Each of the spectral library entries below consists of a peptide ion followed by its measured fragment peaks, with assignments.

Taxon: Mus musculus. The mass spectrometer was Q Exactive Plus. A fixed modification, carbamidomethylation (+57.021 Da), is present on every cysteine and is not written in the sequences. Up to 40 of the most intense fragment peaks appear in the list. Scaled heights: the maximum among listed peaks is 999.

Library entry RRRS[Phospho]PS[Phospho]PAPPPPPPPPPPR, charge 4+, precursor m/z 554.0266
1) "175.1182","30" (y1)
2) "195.1120","49" (int PP)
3) "282.1674","28" (y5^2)
4) "323.6433","72"
5) "330.6929","54" (y6^2)
6) "337.1363","53"
7) "347.4877","41"
8) "356.8188","167" (b8^3)
9) "369.2227","25" (y3)
10) "369.4871","58"
11) "379.2193","51" (y7^2)
12) "379.8383","25"
13) "389.1706","871" (b9^3)
14) "401.6945","37" (b6-H3PO4^2)
15) "401.8376","27"
16) "407.6882","38"
17) "408.7432","26"
18) "412.1901","44"
19) "421.5213","124" (b10^3)
20) "434.5850","32"
21) "442.6783","38"
22) "456.6746","163"
23) "457.2705","57"
24) "466.2756","119" (y4)
25) "485.7374","46" (b8-H3PO4^2)
26) "505.2021","113"
27) "505.7956","43"
28) "520.7275","26"
29) "534.7263","999" (b8^2)
30) "563.3275","288" (y5)
31) "583.2520","152" (b9^2)
32) "602.8459","30"
33) "622.3773","36"
34) "646.2795","26"
35) "651.3729","34"
36) "660.3798","347" (y6)
37) "719.4282","53"
38) "757.4322","223" (y7)
39) "816.4807","50"
40) "854.4838","58" (y8)
Probability: 99%